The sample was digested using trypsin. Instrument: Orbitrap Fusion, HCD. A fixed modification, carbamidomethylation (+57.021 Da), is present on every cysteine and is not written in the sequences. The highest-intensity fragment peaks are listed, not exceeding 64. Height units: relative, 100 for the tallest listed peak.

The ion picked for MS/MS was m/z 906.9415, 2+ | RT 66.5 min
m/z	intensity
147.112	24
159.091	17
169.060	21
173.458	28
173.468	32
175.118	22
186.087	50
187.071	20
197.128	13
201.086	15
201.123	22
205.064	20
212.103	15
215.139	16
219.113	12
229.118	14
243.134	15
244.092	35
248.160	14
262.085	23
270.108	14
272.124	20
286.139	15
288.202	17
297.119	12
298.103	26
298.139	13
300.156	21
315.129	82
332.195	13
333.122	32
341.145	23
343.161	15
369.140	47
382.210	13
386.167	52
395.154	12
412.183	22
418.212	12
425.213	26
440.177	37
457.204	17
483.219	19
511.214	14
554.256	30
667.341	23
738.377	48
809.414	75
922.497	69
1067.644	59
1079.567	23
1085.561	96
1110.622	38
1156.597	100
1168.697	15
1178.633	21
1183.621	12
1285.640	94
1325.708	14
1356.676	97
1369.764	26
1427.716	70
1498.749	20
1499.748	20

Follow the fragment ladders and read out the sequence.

The precursor ion at m/z 906.9415 carries charge 2+, so its neutral mass is 1811.868 Da.

y series, C-terminal end first, starting from the mass of water plus a proton (19.018):
y1 175.118: +156.100 = R
y3 425.213: +250.095 = tentatively S + Y, order unknown
y4 554.256: +129.043 = E
y5 667.341: +113.085 = L/I
y6 738.377: +71.036 = A
y7 809.414: +71.037 = A
y8 922.497: +113.083 = L/I
y9 1085.561: +163.064 = Y
y10 1156.597: +71.036 = A
y11 1285.640: +129.043 = E
y12 1356.676: +71.036 = A
y13 1427.716: +71.040 = A
y14 1498.749: +71.033 = A
From the last y ion to the intact peptide (MH+): 314.13 = tentatively Q + W, order unknown

b-ion series, N-terminus onward, starting at 1.007 (a proton):
b2 186.087: +185.080 = tentatively A + N, or G + Q, order unknown
b3 315.129: +129.042 = E
b4 386.167: +71.038 = A
b5 457.204: +71.037 = A

What the steps support is [185.080 Da]EAAAEAYLAALE[250.095 Da]R; they leave the rest open. Leu and Ile weigh the same, so both are written L.

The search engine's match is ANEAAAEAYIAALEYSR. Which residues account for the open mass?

AN accounts for the 185.080 gap (calc. 185.080).
YS accounts for the 250.095 gap (calc. 250.095).
Its calculated mass is 1811.869 Da, and the precursor gives 1811.868.

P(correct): 0.98
Interpreted peaks:
169.06,b2-NH3
175.12,y1
186.09,b2
201.09,internal-EA
215.14,internal-LE-CO
243.13,internal-LE
244.09,internal-NE
272.12,internal-EAA
297.12,b3-H2O
298.10,b3-NH3
315.13,b3
343.16,internal-EAAA
369.14,b4-NH3
386.17,b4
425.21,y3
440.18,b5-NH3
457.20,b5
511.21,b6-NH3
554.26,y4
667.34,y5
738.38,y6
809.41,y7
922.50,y8
1085.56,y9
1156.60,y10
1285.64,y11
1356.68,y12
1427.72,y13
1498.75,y14
1499.75,y14+i